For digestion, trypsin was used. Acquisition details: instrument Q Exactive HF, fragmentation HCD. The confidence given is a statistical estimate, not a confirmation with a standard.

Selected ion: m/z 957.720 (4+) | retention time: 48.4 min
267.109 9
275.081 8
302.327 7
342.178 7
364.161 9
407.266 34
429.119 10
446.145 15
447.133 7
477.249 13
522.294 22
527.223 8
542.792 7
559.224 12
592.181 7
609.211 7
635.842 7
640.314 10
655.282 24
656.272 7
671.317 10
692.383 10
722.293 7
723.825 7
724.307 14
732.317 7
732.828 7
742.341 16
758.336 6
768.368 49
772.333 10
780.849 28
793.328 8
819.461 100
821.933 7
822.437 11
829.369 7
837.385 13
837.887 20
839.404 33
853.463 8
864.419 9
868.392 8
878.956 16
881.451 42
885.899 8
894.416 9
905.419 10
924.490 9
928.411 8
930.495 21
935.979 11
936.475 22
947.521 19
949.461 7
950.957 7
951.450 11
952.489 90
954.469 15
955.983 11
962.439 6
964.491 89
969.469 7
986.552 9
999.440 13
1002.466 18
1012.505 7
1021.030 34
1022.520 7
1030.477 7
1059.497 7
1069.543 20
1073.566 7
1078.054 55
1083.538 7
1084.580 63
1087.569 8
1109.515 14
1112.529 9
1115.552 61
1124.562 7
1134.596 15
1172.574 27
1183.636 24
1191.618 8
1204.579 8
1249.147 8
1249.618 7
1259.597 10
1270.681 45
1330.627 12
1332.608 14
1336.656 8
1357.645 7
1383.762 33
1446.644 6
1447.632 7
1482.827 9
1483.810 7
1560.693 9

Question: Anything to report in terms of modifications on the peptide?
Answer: Yes. The peptide carries the following: carbamidomethylation on C11 and carbamidomethylation on C20.

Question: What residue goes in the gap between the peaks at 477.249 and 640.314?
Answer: The gap comes to 163.065. The residue that fits is tyrosine (Y), residue mass 163.063.

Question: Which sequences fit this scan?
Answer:
1. IPHEYQLAYGC[Carbamidomethyl]NNLNLGNNC[Carbamidomethyl]VLSVHQPTVDFIK | 99%

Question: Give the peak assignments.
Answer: 267.109 (int(HE)) | 275.081 (int(C[Carbamidomethyl]N)) | 342.178 (int(NNL)) | 364.161 (int(PHE)) | 407.266 (y3+) | 446.145 (int(GC[Carbamidomethyl]NN)) | 477.249 (b4+) | 522.294 (y4+) | 527.223 (int(PHEY)) | 542.792 (y9++) | 635.842 (y11++) | 640.314 (b5+) | 655.282 (int(PHEYQ)) | 692.383 (y12++) | 723.825 (b12++) | 768.368 (b6+) | 772.333 (b13-NH3++) | 780.849 (b13++) | 819.461 (y7+) | 821.933 (y14++) | 822.437 (y14++ isotope) | 837.385 (b14++) | 837.887 (b14++ isotope) | 853.463 (a7+) | 864.419 (b7-NH3+) | 878.956 (y15++) | 881.451 (b7+) | 885.899 (b15-NH3++) | 894.416 (b15++) | 924.490 (a8+) | 930.495 (y8-NH3+) | 935.979 (y16++) | 936.475 (y16++ isotope) | 947.521 (y8+) | 950.957 (b16++) | 951.450 (b16++ isotope) | 952.489 (b8+) | 955.983 (y17-NH3++) | 964.491 (y17++) | 1021.030 (y18++) | 1069.543 (y19-NH3++) | 1078.054 (y19++) | 1084.580 (y9+) | 1115.552 (b9+) | 1134.596 (y20++) | 1172.574 (b10+) | 1183.636 (y10+) | 1191.618 (y21++) | 1270.681 (y11+) | 1332.608 (b11+) | 1383.762 (y12+) | 1446.644 (b12+) | 1482.827 (y13+) | 1560.693 (b13+)

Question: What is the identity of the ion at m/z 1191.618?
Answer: m/z 1191.618 is assigned as y21++, that is, the last 21 residues (NLNLGNNCVLSVHQPTVDFIK), charge 2+.

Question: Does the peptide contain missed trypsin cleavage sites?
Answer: No.